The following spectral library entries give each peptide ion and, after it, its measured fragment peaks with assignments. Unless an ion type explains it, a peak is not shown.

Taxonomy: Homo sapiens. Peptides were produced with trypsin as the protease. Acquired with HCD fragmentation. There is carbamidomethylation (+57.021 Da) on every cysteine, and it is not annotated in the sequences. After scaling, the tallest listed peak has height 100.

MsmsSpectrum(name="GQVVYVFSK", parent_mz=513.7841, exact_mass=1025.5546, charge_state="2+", peak_list=[(101.0712,10,"Imm-Q"),(120.0808,36,"Imm-F"),(129.1021,29,"y1-H2O"),(130.0862,18,"y1-NH3"),(136.0758,43,"Imm-Y"),(147.1130,35,"y1"),(158.0921,6,"a2"),(169.0607,39,"b2-NH3"),(171.1500,6,"int. VV-CO"),(186.0873,100,"b2"),(199.1448,9,"int. VV"),(216.1344,4,"y2-H2O"),(234.1447,20,"y2"),(235.1429,12,"int. VY-CO"),(263.1383,18,"int. VY"),(268.1310,5,"b3-NH3"),(285.1558,15,"b3"),(362.2067,28,"int. VVY"),(381.2137,36,"y3"),(410.2049,6,"int. YVF"),(461.2785,8,"int. VVYV"),(480.2839,15,"y4"),(643.3441,26,"y5"),(742.4127,32,"y6"),(841.4822,25,"y7")])
Est. probability: 99%

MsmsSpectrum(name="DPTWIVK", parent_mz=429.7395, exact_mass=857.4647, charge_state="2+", peak_list=[(129.1022,49,"y1-H2O"),(130.0861,54,"y1-NH3"),(147.1127,100,"y1"),(159.0921,11,"Imm-W"),(185.0921,81,"a2"),(195.0765,11,"b2-H2O"),(213.0870,23,"b2"),(228.1724,45,"y2-H2O"),(246.1813,78,"y2"),(296.1220,11,"b3-H2O"),(314.1354,13,"b3"),(359.2650,34,"y3"),(372.2260,45,"y6²⁺"),(385.1883,12,"int. PTW"),(401.2177,30,"int. TWI"),(482.1980,7,"b4-H2O"),(498.2711,10,"int. PTWI"),(545.3450,41,"y4"),(646.3916,63,"y5")])
Est. probability: 99%